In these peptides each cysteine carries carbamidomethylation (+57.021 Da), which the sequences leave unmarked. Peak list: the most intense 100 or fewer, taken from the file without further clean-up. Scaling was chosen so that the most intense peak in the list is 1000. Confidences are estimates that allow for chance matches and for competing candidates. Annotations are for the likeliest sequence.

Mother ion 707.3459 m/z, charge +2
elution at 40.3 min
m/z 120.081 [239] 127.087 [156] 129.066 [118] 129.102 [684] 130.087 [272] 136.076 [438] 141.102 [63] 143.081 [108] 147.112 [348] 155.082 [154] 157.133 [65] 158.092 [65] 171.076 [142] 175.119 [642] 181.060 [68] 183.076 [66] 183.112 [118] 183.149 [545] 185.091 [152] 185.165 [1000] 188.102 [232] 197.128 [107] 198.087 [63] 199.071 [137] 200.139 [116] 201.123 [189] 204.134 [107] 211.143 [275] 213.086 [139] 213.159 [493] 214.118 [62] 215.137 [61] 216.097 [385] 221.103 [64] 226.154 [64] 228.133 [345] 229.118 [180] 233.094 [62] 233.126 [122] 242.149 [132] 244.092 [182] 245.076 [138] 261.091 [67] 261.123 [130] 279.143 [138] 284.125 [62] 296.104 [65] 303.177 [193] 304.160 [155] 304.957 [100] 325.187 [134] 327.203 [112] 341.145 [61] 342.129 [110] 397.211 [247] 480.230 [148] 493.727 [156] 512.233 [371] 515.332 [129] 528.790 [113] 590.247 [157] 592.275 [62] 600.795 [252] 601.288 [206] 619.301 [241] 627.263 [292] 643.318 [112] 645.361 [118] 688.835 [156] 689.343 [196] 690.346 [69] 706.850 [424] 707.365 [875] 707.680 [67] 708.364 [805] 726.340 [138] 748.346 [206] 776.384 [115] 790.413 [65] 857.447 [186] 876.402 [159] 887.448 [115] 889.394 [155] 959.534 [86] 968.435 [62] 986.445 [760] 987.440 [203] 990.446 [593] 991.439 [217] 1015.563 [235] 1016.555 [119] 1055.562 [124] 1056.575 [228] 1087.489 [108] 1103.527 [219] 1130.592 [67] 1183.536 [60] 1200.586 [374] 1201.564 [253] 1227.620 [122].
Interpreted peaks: 129.102 (y1-H2O), 130.087 (y1-NH3), 136.076 (imm Y), 147.112 (y1), 185.165 (a2), 213.159 (b2), 327.203 (b3), 397.211 (y3), 493.727 (y8^2+), 512.233 (y4), 590.247 (internal PYVDN(+0.98)), 592.275 (y10-H2O^2+), 627.263 (y5), 726.340 (y6), 889.394 (y7), 968.435 (y8-H2O), 986.445 (y8), 987.440 (y8 isotope), 1087.489 (y9), 1183.536 (y10-H2O)
Best match: LVNTPYVDN(+0.98)SYK (prob. 0.99)
Modified residues: deamidation on N9 | Mass error: -3.6 ppm | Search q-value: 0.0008 | Species: Mus musculus | Order taken from the database: L1-V2, S10-Y11

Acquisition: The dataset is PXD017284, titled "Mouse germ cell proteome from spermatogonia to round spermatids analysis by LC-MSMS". Sample source (organism): Mus musculus. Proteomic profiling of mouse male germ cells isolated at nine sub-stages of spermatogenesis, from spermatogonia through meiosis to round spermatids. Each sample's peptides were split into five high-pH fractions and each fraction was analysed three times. The sample: material: male germ cells; time: round spermatids; fraction: fraction 1. Peptides were produced with trypsin as the protease. The fragmentation method was HCD, and the measurements were made on Q Exactive HF.